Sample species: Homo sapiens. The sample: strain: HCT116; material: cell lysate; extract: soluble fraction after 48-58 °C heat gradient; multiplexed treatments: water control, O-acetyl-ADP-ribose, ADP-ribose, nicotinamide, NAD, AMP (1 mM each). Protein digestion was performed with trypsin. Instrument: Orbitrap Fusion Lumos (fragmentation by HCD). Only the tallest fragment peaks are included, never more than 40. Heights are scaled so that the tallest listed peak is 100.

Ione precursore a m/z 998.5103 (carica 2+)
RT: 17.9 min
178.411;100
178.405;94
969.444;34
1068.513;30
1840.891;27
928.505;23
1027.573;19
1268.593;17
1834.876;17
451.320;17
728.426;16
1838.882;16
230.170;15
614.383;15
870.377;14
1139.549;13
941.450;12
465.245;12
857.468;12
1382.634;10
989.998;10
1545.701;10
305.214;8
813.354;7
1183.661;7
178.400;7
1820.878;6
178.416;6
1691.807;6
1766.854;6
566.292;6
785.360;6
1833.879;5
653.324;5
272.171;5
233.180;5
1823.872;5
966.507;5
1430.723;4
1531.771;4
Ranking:
1. [TMTpro]-C[Carbamidomethyl]TSC[Carbamidomethyl]GVVAENYK[TMTpro], probability 0.99
Elemental formula: C72[13C]14H140N18[15N]4O27S2; Mass error: +0.5 ppm; Bond coverage: 11 of 11; Species: Homo sapiens; Neutral mass: 1995.006 Da
Peaks accounted for:
mz,ion
305.214,cleaved tag
451.320,y1
465.245,b1
566.292,b2
614.383,y2
653.324,b3
728.426,y3
785.360,a4
813.354,b4
857.468,y4
870.377,b5
928.505,y5
941.450,a6
969.444,b6
989.998,precursor-NH3++
1027.573,y6
1068.513,b7
1139.549,b8
1183.661,y8
1268.593,b9
1382.634,b10
1430.723,y10
1531.771,y11
1545.701,b11